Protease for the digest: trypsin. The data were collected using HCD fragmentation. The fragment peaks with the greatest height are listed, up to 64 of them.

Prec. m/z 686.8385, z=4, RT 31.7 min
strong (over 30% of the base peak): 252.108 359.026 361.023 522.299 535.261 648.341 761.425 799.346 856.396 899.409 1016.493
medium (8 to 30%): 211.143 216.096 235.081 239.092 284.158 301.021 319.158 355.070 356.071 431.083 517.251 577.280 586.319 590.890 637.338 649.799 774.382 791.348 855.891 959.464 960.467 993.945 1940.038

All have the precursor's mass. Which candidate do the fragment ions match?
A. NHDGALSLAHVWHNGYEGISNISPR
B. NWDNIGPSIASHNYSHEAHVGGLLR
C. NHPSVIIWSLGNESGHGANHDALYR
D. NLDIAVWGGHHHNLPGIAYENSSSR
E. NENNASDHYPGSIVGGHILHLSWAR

C

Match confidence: 99%
Fragment annotation: y4 (522.299), y5 (637.338), y6 (774.382), y8 (959.464), y9 (1016.493), y10^2+ (577.280), y15^2+ (799.346), y16^2+ (855.891), y17^2+ (899.409), b2 (252.108), b5 (535.261), b6 (648.341), b7 (761.425), b2-17 (235.081), b5-18 (517.251), b16-17^2+ (856.396), int(PSV) (284.158)